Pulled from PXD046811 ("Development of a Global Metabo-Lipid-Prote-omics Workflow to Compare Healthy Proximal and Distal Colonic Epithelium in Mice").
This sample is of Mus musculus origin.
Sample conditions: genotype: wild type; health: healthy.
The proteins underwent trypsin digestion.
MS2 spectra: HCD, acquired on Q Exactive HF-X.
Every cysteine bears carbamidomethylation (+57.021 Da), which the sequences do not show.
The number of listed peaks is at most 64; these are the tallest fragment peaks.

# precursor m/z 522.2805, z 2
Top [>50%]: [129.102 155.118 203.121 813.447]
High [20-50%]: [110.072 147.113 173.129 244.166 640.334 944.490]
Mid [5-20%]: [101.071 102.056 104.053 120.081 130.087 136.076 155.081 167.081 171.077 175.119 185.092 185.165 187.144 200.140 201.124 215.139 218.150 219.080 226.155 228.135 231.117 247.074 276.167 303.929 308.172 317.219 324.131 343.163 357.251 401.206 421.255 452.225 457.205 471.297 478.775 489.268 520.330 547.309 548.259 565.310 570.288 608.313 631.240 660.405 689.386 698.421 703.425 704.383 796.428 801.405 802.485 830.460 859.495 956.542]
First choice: VMDNLNLPK - firm, 99%
Precursor mass error: -1.6 ppm | Intensity explained: 46% | Bond coverage: 7 of 8 | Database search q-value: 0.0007 | Protein match: Persulfide dioxygenase ETHE1, mitochondrial (Ethe1, Q9DCM0)
Peak labels: M immonium at 104.053, y(1)-H2O at 129.102, y(1)-NH3 at 130.087, y(1) at 147.113, a(2) at 203.121, y(2)-H2O at 226.155, b(2) at 231.117, y(2) at 244.166, DNL internal at 343.163, y(3) at 357.251, DNLN internal at 457.205, y(4) at 471.297, y(6) at 698.421, y(7)-NH3 at 796.428, y(7) at 813.447, y(8) at 944.490